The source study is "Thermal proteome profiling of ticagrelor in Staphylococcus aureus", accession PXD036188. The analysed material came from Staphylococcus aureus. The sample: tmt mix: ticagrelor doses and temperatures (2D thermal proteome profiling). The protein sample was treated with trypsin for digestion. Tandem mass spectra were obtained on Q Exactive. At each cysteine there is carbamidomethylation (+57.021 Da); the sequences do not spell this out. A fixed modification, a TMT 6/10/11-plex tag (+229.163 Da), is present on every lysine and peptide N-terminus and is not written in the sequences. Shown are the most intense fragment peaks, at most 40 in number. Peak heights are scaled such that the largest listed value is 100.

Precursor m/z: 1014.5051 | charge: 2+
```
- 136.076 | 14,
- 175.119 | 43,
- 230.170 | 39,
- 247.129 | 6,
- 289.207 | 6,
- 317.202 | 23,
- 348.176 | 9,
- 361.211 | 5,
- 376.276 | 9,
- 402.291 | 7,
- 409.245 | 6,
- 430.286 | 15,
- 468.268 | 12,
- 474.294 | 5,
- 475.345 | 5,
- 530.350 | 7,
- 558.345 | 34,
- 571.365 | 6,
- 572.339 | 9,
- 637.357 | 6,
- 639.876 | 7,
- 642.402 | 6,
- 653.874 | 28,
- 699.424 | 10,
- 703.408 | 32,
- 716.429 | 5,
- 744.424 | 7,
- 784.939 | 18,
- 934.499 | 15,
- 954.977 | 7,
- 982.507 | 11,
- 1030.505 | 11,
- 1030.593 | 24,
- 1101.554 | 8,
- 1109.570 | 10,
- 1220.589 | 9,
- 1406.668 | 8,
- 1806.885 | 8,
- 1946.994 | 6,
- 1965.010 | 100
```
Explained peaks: y1 +R at 175.119, b1 +S at 317.202, b2 +L at 430.286, b3 +Q at 558.345, b4 +W at 744.424, b8 at 1101.554, y8-CH4SO at 934.499, y11-CH4SO at 1220.589, y12-CH4SO at 1406.668, a1 at 289.207, a2 at 402.291, a3 at 530.350, a4 at 716.429, precursor-CH4SO++ at 982.507, imm(Y) at 136.076, tag ion at 230.170
Top hit: SLQWGNDAYTM[Oxidation]ILDR
Certainty: 0.99
Modified residues: oxidation on M11
Calculated mass: 2026.9985 Da
Cleavages seen: 6 of 14
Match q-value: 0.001
Protein: His repressor (yerC, W8UWG3)
Location: 79-93
Stretches of unproven order: G5-A8, Y9-D14